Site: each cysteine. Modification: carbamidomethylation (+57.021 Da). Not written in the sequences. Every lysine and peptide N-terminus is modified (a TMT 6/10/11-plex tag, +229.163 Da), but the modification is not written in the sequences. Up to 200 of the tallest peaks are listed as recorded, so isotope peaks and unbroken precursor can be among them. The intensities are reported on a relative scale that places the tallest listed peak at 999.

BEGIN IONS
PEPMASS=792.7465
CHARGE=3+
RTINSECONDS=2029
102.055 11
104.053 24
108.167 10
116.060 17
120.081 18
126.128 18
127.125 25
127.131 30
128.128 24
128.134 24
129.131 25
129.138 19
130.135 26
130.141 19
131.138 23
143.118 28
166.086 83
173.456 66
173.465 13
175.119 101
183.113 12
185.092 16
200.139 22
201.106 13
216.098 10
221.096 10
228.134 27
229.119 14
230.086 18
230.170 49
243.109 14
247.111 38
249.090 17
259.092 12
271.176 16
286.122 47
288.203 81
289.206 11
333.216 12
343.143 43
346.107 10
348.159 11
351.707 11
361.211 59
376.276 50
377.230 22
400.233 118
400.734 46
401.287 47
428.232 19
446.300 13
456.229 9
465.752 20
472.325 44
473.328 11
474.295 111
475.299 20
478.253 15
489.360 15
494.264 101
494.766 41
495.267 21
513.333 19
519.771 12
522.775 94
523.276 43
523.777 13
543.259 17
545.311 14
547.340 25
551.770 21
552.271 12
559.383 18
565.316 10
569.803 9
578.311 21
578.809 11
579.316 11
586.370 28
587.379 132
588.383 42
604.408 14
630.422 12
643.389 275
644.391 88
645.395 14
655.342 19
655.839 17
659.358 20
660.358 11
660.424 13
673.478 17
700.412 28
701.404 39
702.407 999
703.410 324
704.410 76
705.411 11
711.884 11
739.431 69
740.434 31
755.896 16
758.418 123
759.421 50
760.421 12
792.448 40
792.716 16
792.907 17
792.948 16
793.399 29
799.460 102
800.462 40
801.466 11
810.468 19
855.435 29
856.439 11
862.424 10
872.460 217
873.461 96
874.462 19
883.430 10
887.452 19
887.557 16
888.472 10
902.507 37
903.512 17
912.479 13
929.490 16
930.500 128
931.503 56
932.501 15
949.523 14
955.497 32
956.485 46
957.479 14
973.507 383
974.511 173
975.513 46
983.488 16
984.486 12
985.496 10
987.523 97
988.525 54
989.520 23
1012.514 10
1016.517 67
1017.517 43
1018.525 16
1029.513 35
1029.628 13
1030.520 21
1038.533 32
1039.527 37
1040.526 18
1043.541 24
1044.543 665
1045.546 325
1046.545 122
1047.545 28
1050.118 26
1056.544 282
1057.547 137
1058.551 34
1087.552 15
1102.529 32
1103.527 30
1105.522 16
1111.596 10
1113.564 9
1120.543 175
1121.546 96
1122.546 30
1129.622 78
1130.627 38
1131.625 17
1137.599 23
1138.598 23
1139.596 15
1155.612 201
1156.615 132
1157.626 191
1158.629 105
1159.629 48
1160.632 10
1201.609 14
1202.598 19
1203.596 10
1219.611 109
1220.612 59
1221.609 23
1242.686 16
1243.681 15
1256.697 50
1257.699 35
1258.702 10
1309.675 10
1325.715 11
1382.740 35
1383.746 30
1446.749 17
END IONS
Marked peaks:
m/z 175.119: y1 +R
m/z 288.203: y2 +L
m/z 401.287: y3 +I
m/z 472.325: y4 +A
m/z 586.370: y5 +N
m/z 643.389: y6 +G
m/z 758.418: y7 +D
m/z 872.460: y8 +N
m/z 973.507: y9 +T
m/z 1120.543: y10 +M[+15.9949]
m/z 1219.611: y11 +V
m/z 1446.749: y14 +GGI
m/z 361.211: b1 +M
m/z 474.295: b2 +L
m/z 587.379: b3 +L
m/z 702.407: b4 +D
m/z 799.460: b5 +P
m/z 930.500: b6 +M
m/z 987.523: b7 +G
m/z 1044.543: b8 +G
m/z 1157.626: b9 +I
m/z 1256.697: b10 +V
m/z 271.176: y2-NH3
m/z 855.435: y8-NH3
m/z 955.497: y9-H2O
m/z 956.485: y9-NH3
m/z 478.253: y9-H2O++
m/z 1056.544: y10-CH4SO
m/z 1102.529: y10-H2O
m/z 551.770: y10-H2O++
m/z 1155.612: y11-CH4SO
m/z 1201.609: y11-H2O
m/z 1325.715: y13-CH4SO
m/z 1382.740: y14-CH4SO
m/z 333.216: a1
m/z 446.300: a2
m/z 559.383: a3
m/z 902.507: a6
m/z 216.098: internal-TN
m/z 221.096: internal-M[+15.9949]T-CO
m/z 228.134: internal-GGI
m/z 229.119: internal-LD
m/z 243.109: internal-GNA
m/z 247.111: internal-VM[+15.9949]
m/z 249.090: internal-M[+15.9949]T
m/z 286.122: internal-PMG
m/z 343.143: internal-PMGG
m/z 348.159: internal-VM[+15.9949]T
m/z 456.229: internal-PMGGI
m/z 104.053: imm. M
m/z 230.170: tag ion
m/z 126.128: reporter
m/z 127.125: reporter
m/z 127.131: reporter
m/z 128.128: reporter
m/z 128.134: reporter
m/z 129.131: reporter
m/z 129.138: reporter
m/z 130.135: reporter
m/z 130.141: reporter
m/z 131.138: reporter
m/z 289.206: y2 isotope
m/z 473.328: y4 isotope
m/z 475.299: b2 isotope
m/z 552.271: y10-H2O++ isotope
m/z 588.383: b3 isotope
m/z 644.391: y6 isotope
m/z 645.395: y6 2nd isotope
m/z 703.410: b4 isotope
m/z 704.410: b4 2nd isotope
m/z 705.411: b4 3rd isotope
m/z 759.421: y7 isotope
m/z 760.421: y7 2nd isotope
m/z 800.462: b5 isotope
m/z 801.466: b5 2nd isotope
m/z 856.439: y8-NH3 isotope
m/z 873.461: y8 isotope
m/z 874.462: y8 2nd isotope
m/z 903.512: a6 isotope
m/z 931.503: b6 isotope
m/z 932.501: b6 2nd isotope
m/z 974.511: y9 isotope
m/z 975.513: y9 2nd isotope
m/z 988.525: b7 isotope
m/z 989.520: b7 2nd isotope
m/z 1045.546: b8 isotope
m/z 1046.545: b8 2nd isotope
m/z 1047.545: b8 3rd isotope
m/z 1057.547: y10-CH4SO isotope
m/z 1058.551: y10-CH4SO 2nd isotope
m/z 1103.527: y10-H2O isotope
m/z 1121.546: y10 isotope
m/z 1122.546: y10 2nd isotope
m/z 1156.615: y11-CH4SO isotope
m/z 1158.629: b9 isotope
m/z 1159.629: b9 2nd isotope
m/z 1160.632: b9 3rd isotope
m/z 1220.612: y11 isotope
m/z 1221.609: y11 2nd isotope
m/z 1257.699: b10 isotope
m/z 1258.702: b10 2nd isotope
m/z 1383.746: y14-CH4SO isotope
Peptide call: MLLDPMGGIVM[+15.9949]TNDGNAILR
Reliability: confident, 99%
Modifications: oxidation on M11
Molecular formula: C98[13C]4H175N26[15N]O31S3
Theoretical neutral mass: 2375.2214 Da
Precursor mass error: -1.6 ppm
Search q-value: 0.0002
Protein's organism: Homo sapiens
Stretches of unproven order: none

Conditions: The sample was sourced from Homo sapiens. The sample: material: sperm from semen; clinical group: normal. Enzyme: trypsin. The peptide ions were fragmented by HCD; the mass spectrometer was Orbitrap Fusion.